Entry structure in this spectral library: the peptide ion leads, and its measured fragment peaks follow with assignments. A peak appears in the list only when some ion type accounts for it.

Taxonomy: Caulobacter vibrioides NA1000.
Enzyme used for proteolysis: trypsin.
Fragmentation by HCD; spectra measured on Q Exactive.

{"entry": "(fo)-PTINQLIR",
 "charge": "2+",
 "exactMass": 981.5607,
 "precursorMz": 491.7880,
 "mz_values": [70.0658,86.0970,98.0605,126.0555,175.1188,199.1081,209.0920,227.1023,243.1099,288.2029,312.1915,322.1756,340.1852,356.1908,401.2862,529.3466,626.3611,643.3887,756.4724],
 "intensity_values": [11,100,10,5,30,20,20,25,4,10,8,11,9,4,5,13,7,64,9],
 "annotation": ["imm. P","imm. L/I","a1","b1","y1","a2","b2-H2O","b2","internal NQ","y2","a3","b3-H2O","b3","internal INQ","y3","y4","y5-NH3","y5","y6"]}
Certainty: high